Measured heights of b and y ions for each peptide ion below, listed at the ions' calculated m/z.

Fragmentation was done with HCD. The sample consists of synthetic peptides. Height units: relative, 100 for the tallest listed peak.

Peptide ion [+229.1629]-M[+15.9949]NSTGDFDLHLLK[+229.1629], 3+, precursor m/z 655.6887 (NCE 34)
370.255	50	y4 2+
376.276	43	y1
377.206	2	b1
426.797	21	y5 2+
484.311	2	y6 2+
489.360	100	y2
491.249	2	b2
557.845	12	y7 2+
578.281	2	b3
602.444	86	y3
643.869	2	y9 2+
679.328	3	b4
682.311	22	b10 2+
694.393	1	y10 2+
736.350	1	b5
737.909	1	y11 2+
738.853	7	b11 2+
739.503	19	y4
794.930	2	y12 2+
795.395	2	b12 2+
851.377	12	b6
852.587	2	y5
967.614	2	y6
998.445	1	b7
1113.472	20	b8
1226.556	13	b9

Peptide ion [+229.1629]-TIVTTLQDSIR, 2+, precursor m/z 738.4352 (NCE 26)
175.119	32	y1
331.218	33	b1
375.235	100	y3
444.302	37	b2
543.370	41	b3
618.321	7	y5
644.418	15	b4
731.405	14	y6
745.466	17	b5
832.452	14	y7
858.550	13	b6
933.500	38	y8
986.608	14	b7
1032.568	42	y9
1101.635	88	b8
1145.652	34	y10
1188.667	15	b9
1301.751	9	b10

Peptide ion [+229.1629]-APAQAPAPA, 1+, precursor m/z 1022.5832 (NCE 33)
187.108	32	y2
258.145	2	y3
301.207	50	b1
355.198	17	y4
398.260	5	b2
426.235	6	y5
469.297	19	b3
597.356	92	b4
668.393	100	b5
722.383	20	y8
765.446	6	b6
836.483	33	b7

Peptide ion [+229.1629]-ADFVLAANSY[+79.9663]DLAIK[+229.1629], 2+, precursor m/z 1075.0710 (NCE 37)
301.207	20	b1
376.276	100	y1
416.234	96	b2
489.360	40	y2
560.397	34	y3
563.303	67	b3
662.371	83	b4
673.481	41	y4
775.455	60	b5
788.508	7	y5
846.492	47	b6
917.529	23	b7
1031.572	14	b8
1118.570	12	y7
1232.613	7	y8
1303.650	9	y9
1361.634	1	b10
1374.687	9	y10
1476.661	9	b11
1487.771	7	y11
1586.839	2	y12
1589.745	4	b12
1660.782	4	b13
1733.908	2	y13
1773.866	2	b14

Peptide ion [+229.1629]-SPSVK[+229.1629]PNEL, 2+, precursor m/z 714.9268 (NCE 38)
317.202	100	b1
375.187	2	y3
472.240	18	y4
479.310	67	b5 2+
501.287	14	b3
527.837	1	b6 2+
556.829	8	y8 2+
584.858	22	b7 2+
600.355	25	b4
649.379	36	b8 2+
829.498	26	y5
928.567	5	y6
957.613	8	b5
1015.599	5	y7
1112.651	45	y8

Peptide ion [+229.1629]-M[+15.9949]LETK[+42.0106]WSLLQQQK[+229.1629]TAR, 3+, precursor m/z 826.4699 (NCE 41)
175.119	100	y1
246.156	19	y2
347.204	28	y3
377.206	22	b1
544.822	13	y7 2+
601.364	21	y8 2+
619.332	18	b3
657.906	10	y9 2+
701.422	13	y10 2+
704.462	15	y4
720.380	9	b4
794.462	17	y11 2+
832.520	23	y5
879.515	31	y12 2+
890.485	33	b5
960.579	37	y6
994.560	16	y14 2+
1088.637	55	y7
1201.721	30	y8
1314.806	16	y9
1401.838	33	y10

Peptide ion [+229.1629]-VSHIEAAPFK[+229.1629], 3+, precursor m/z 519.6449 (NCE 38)
277.168	70	b3 2+
310.702	29	y3 2+
329.239	12	b1
333.710	28	b4 2+
376.276	58	y1
398.232	77	b5 2+
416.271	33	b2
433.750	34	b6 2+
469.269	2	b7 2+
523.344	42	y2
553.330	100	b3
620.397	67	y3
666.414	5	b4
691.434	9	y4
762.471	6	y5
795.456	6	b5
866.493	4	b6
891.514	3	y6
937.530	2	b7

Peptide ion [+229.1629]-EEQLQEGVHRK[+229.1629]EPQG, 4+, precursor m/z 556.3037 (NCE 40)
204.098	2	y2
301.151	9	y3
359.213	20	b1
472.280	3	y6 2+
488.255	56	b2
540.809	13	y7 2+
590.343	8	y8 2+
616.314	100	b3
618.854	47	y9 2+
641.355	1	b12 3+
683.375	50	y10 2+
729.398	21	b4
747.405	25	y11 2+
787.451	4	y5
803.947	5	y12 2+
857.457	2	b5

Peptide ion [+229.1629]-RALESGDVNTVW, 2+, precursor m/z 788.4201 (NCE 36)
205.097	13	y1
304.166	5	y2
386.271	3	b1
422.248	1	b6 2+
457.308	1	b2
479.761	100	b7 2+
529.296	17	b8 2+
570.393	2	b3
586.317	75	b9 2+
636.841	24	b10 2+
686.375	3	b11 2+
699.435	4	b4
843.489	1	b6
958.516	27	b7
1057.584	6	b8
1171.627	9	b9
1272.675	5	b10
1371.743	1	b11

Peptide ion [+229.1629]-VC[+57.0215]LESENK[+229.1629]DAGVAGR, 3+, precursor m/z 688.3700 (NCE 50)
175.119	62	y1
232.140	16	y2
303.178	15	y3
329.239	56	b1
402.246	6	y4
459.267	14	y5
489.269	67	b2
530.305	100	y6
558.820	1	y9 2+
602.353	22	b3
645.331	10	y7
709.889	1	b8 2+
731.396	28	b4
767.403	7	b9 2+
818.428	11	b5
947.471	7	b6
1061.513	5	b7

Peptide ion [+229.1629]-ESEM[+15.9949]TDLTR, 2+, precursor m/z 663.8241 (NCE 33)
175.119	36	y1
276.167	5	y2
359.213	21	b1
389.251	100	y3
446.245	4	b2
504.278	10	y4
575.287	16	b3
605.325	5	y5
722.323	4	b4
752.361	3	y6
823.370	2	b5
938.397	23	b6
968.435	5	y8
1051.482	5	b7
1152.529	4	b8

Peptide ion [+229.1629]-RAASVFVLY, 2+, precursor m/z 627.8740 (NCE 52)
182.081	33	y1
295.165	7	y2
308.192	76	b4 2+
357.727	18	b5 2+
386.271	39	b1
431.261	12	b6 2+
457.308	9	b2
528.346	15	b3
615.378	100	b4
714.446	80	b5
861.514	27	b6